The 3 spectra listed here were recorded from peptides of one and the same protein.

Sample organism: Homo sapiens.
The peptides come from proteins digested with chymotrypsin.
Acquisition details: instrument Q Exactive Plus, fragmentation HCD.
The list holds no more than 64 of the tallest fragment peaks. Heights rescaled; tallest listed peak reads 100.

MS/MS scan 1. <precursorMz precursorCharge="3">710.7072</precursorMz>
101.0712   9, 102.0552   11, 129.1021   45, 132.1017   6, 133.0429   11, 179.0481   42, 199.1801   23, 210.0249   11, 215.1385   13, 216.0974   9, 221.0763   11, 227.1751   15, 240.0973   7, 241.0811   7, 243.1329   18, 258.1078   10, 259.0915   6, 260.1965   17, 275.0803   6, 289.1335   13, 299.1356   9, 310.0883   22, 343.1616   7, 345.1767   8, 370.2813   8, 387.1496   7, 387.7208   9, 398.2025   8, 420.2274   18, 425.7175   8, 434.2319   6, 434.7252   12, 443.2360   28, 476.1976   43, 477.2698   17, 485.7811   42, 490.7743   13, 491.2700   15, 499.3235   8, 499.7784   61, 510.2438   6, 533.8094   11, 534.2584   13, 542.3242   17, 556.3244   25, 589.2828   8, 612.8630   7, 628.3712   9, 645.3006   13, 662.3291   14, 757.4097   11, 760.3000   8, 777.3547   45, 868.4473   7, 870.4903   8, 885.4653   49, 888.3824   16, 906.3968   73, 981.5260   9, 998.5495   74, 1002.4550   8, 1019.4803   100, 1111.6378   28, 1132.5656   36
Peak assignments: 101.0712 is immonium Q, 102.0552 is immonium E, 129.1021 is b2 2+, 132.1017 is y1, 133.0429 is immonium C(cam), 199.1801 is internal II-CO, 215.1385 is internal LE-CO, 227.1751 is internal II, 240.0973 is internal EQ-H2O, 241.0811 is internal EE-H2O, 243.1329 is internal LE, 258.1078 is internal EQ, 259.0915 is internal EE, 260.1965 is y2, 275.0803 is internal NC(cam), 289.1335 is internal C(cam)K, 370.2813 is b3, 387.1496 is internal EEQ, 420.2274 is y3, 434.2319 is b7-H2O 2+, 434.7252 is b7-NH3 2+, 443.2360 is b7 2+, 490.7743 is b8-H2O 2+, 491.2700 is b8-NH3 2+, 499.3235 is b4, 499.7784 is b8 2+, 510.2438 is y8 2+, 556.3244 is b9 2+, 612.8630 is b10 2+, 628.3712 is b5, 645.3006 is y5-NH3, 662.3291 is y5, 757.4097 is b6, 777.3547 is y6, 868.4473 is b7-NH3, 885.4653 is b7, 888.3824 is y7-H2O, 906.3968 is y7, 981.5260 is b8-NH3, 998.5495 is b8, 1002.4550 is y8-NH3, 1019.4803 is y8, 1111.6378 is b9, 1132.5656 is y9
Assignment: KKLEEEQIILEDQNC(cam)KL
Match confidence: 0.99

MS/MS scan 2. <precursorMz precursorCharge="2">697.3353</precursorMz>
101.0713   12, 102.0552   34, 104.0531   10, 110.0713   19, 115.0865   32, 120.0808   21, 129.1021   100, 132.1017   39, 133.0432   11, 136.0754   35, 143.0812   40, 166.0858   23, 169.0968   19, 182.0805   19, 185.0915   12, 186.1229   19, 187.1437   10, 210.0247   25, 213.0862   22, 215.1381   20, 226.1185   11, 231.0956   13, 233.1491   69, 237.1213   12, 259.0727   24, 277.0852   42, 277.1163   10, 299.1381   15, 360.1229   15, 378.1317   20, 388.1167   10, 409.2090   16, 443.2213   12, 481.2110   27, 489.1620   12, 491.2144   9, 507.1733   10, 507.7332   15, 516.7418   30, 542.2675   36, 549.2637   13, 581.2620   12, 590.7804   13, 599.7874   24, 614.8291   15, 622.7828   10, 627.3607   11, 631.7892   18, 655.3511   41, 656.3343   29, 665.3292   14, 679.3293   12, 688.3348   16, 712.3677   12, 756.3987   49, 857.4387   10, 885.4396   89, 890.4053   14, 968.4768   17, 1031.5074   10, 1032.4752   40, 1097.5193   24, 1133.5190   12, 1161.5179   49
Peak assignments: 102.0552 is immonium E, 104.0531 is immonium M, 115.0865 is a2, 132.1017 is y1, 143.0812 is b2, 213.0862 is internal TE-H2O, 215.1381 is y2-H2O, 231.0956 is internal TE, 233.1491 is y2, 259.0727 is internal EM(ox)-H2O, 277.0852 is internal EM(ox), 360.1229 is internal TEM(ox)-H2O, 378.1317 is internal TEM(ox), 443.2213 is b8 2+, 491.2144 is y4-H2O, 507.1733 is internal TEM(ox)E, 507.7332 is b9-H2O 2+, 516.7418 is b9 2+, 542.2675 is b5, 581.2620 is b10 2+, 622.7828 is b11-H2O 2+, 627.3607 is a6, 631.7892 is b11 2+, 655.3511 is b6, 688.3348 is precursor-H2O 2+, 756.3987 is b7, 885.4396 is b8, 968.4768 is b9-CH4SO, 1032.4752 is b9, 1097.5193 is b10-CH4SO, 1133.5190 is a10, 1161.5179 is b10
Assignment: AAENRLTEM(ox)ETL
Match confidence: 0.99

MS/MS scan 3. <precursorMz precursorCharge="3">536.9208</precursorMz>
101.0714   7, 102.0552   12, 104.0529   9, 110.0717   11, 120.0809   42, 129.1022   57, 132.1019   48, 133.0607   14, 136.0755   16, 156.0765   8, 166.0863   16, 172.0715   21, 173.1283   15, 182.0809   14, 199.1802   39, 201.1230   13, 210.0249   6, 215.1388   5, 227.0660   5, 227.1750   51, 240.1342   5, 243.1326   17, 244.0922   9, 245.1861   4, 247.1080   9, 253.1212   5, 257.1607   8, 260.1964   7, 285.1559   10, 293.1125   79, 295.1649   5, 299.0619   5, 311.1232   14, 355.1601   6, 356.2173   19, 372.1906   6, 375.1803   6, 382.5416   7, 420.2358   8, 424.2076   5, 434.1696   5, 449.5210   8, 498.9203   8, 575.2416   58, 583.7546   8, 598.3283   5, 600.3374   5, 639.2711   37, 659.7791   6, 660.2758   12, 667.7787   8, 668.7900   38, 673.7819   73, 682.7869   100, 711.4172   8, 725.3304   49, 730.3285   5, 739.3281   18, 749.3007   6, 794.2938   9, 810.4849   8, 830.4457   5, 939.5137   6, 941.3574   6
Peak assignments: 101.0714 is immonium Q, 102.0552 is immonium E, 104.0529 is immonium M, 132.1019 is y1, 227.1750 is y2-H2O, 245.1861 is y2, 375.1803 is b3, 575.2416 is b9 2+, 639.2711 is b10 2+, 673.7819 is b11-H2O 2+, 682.7869 is b11 2+, 730.3285 is b12-H2O 2+, 739.3281 is b12 2+, 749.3007 is b6
Assignment: RSMMQDREDQSIL
Match confidence: 0.99

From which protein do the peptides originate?
Myosin-9 (MYH9, P35579).